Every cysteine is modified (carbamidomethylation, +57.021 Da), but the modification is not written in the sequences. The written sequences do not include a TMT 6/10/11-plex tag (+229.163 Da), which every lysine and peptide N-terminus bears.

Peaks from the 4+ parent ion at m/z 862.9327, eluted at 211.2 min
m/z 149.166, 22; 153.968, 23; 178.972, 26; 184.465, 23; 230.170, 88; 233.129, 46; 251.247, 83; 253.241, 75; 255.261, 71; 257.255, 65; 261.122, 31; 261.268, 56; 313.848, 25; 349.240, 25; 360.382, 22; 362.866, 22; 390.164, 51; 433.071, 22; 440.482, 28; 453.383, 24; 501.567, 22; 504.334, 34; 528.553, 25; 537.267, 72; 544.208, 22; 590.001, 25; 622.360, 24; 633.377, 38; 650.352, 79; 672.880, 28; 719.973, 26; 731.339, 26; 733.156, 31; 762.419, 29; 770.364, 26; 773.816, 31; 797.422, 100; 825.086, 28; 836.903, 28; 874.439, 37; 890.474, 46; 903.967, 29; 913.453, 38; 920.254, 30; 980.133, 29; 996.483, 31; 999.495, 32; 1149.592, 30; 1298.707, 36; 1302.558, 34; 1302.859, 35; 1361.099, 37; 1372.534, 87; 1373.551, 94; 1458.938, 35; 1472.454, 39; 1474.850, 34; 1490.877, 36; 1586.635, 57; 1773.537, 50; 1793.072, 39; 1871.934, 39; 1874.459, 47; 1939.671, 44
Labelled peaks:
504.33 → y2 +QK
633.38 → y3 +E
762.42 → y4 +E
890.47 → y5 +Q
537.27 → b2 +FC
650.35 → b3 +L
797.42 → b4 +F
1586.64 → b11
349.24 → a1
622.36 → a3
390.16 → PYE internal
230.17 → cleaved tag
Proposed peptide: FCLFDDDDDVDPYEILKQEEQK [0.90]
Backbone bonds with an ion: 8 of 21
Protein match: Plasminogen activator inhibitor 1 RNA-binding protein (MGAL_10B089879, A0A8B6ER32)
Measured neutral mass: 3447.702 Da

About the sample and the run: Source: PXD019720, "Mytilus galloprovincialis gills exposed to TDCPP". Sample origin: Mytilus galloprovincialis. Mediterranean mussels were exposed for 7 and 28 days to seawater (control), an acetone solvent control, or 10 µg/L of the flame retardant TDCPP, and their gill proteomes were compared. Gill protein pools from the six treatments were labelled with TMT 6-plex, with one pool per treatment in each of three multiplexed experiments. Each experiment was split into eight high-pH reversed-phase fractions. Recorded for this sample: run type: fraction series; material: gills; mixed conditions: control, solvent control (acetone) and TDCPP 10 µg/L at 7 and 28 days; extract: high pH reversed-phase peptide fraction; fraction: fraction 4. Enzymatic digestion was performed using trypsin. For these measurements the instrument was LTQ Orbitrap Elite.